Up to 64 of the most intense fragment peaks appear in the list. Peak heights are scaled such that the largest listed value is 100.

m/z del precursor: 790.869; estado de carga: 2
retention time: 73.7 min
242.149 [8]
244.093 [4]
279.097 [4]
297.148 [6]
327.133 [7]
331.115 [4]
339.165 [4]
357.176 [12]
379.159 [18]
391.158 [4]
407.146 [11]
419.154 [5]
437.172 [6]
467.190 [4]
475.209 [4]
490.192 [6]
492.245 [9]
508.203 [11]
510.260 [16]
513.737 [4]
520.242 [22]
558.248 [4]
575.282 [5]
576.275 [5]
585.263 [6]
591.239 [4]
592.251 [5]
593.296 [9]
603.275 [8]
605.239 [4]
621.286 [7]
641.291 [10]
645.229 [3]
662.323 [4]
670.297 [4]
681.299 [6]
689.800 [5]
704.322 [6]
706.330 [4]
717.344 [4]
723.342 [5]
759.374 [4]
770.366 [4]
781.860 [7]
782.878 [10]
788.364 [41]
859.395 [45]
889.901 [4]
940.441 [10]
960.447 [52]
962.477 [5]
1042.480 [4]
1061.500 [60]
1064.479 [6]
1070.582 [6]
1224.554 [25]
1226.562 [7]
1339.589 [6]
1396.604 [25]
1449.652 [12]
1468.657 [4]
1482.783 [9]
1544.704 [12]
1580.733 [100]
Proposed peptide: IAGDYTTAFMDTFK (confidence 99%)
Mods: none | Elemental formula: C72H105N15O23S | Bonds covered: 9 of 13 | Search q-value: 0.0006 | Neutral mass: 1579.723 Da | Peptide ends: one end was not made by the enzyme
Fragment matches: 510.26 -> y4, 641.29 -> y5, 788.36 -> y6, 859.40 -> y7, 960.45 -> y8, 1061.50 -> y9, 1224.55 -> y10, 1339.59 -> y11, 670.30 -> y11 2+, 1396.60 -> y12, 242.15 -> b3, 357.18 -> b4, 520.24 -> b5, 621.29 -> b6, 940.44 -> b9, 492.25 -> y4-H2O, 689.80 -> y12-H2O 2+, 1449.65 -> y13-H2O, 339.17 -> b4-H2O, 603.28 -> b6-H2O, 704.32 -> b7-H2O, 593.30 -> a6, 781.86 -> prec-H2O 2+, 1580.73 -> prec, 244.09 -> int. AGD, 279.10 -> int. DY

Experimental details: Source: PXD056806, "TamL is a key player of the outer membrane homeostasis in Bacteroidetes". Biological source: Flavobacterium johnsoniae. The sample: medium: CYE medium. The digestion used trypsin. Spectrometer: timsTOF Pro.